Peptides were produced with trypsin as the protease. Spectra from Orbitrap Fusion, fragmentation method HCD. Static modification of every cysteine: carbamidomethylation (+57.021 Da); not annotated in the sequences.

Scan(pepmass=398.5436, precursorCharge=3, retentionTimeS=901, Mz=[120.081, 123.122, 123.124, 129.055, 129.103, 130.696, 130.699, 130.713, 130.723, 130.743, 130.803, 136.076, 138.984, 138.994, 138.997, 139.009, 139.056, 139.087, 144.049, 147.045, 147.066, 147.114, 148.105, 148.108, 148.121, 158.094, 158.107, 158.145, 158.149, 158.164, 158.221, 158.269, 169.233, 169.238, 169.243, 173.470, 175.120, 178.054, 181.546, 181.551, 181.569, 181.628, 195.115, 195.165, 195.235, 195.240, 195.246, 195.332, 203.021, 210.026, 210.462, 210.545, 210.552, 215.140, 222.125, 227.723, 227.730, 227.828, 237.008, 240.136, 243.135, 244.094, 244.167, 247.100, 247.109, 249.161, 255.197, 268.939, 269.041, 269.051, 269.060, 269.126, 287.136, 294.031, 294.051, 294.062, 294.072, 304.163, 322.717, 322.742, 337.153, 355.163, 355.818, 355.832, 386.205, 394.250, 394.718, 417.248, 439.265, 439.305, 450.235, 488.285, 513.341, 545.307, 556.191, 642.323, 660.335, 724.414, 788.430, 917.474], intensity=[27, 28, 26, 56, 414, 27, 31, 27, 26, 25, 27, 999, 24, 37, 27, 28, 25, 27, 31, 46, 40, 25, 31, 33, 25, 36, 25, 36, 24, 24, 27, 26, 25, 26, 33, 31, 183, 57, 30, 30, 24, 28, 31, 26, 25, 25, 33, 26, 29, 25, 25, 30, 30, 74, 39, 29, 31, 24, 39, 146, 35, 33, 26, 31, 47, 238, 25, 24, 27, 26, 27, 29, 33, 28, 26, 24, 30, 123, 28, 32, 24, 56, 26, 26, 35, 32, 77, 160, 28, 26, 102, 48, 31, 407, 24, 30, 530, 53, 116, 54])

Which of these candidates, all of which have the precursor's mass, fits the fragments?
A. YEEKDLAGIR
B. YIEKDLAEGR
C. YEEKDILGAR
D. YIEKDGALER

The answer is YIEKDGALER, option D. Matched b and y fragment ions: 1 for A, 6 for B, 1 for C and 9 for D.

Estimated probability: 99%
Fragment annotation: {"136.076": "imm. Y", "660.335": "y6", "545.307": "y5", "249.161": "a2", "175.120": "y1", "417.248": "y3", "304.163": "y2", "788.430": "y7", "450.235": "y8-18^2+", "394.718": "y7^2+", "215.140": "int IE-28", "917.474": "y8", "488.285": "y4", "158.094": "y1-17", "243.135": "int IE", "386.205": "y7-17^2+", "287.136": "y2-17", "244.094": "int DGA", "642.323": "y6-18"}